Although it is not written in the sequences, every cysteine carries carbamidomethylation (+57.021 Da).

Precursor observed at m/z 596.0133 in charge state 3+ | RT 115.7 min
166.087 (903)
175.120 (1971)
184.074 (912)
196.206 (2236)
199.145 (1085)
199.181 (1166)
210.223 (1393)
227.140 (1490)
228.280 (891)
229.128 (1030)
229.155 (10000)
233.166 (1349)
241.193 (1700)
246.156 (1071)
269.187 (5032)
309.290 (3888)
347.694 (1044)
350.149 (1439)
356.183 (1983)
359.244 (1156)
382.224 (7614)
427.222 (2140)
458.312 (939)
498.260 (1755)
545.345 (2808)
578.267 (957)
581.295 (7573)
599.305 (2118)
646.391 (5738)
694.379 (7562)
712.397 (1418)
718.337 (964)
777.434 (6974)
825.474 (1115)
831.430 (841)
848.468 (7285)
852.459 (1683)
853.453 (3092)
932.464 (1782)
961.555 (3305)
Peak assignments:
175.120	y1
199.145	a2
227.140	b2
229.128	y2-NH3
246.156	y2
356.183	b3
359.244	y3
427.222	b4
458.312	y4
498.260	b5
545.345	y5
581.295	b6-H2O
599.305	b6
646.391	y6
694.379	b7-H2O
712.397	b7
777.434	y7
825.474	b8
848.468	y8
961.555	y9
Peptide call: (ac)-LAEAATLILAMTSVLAR (highly likely)
Chemical formula: C79H140N20O24S | Monoisotopic mass: 1785.0070 Da | Explained intensity: 55% | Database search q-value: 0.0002 | Taxon: Bombyx mori | Order not fixed by the main ion series: L1-A2

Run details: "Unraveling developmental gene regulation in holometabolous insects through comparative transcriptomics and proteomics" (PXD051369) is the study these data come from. The sample comes from Bombyx mori. Sample details: material: whole animal; time: pupa, day 3 post-pupation; stage: pupa. The digestion used trypsin. Instrument used: Orbitrap Exploris 480. Fragmentation used: HCD.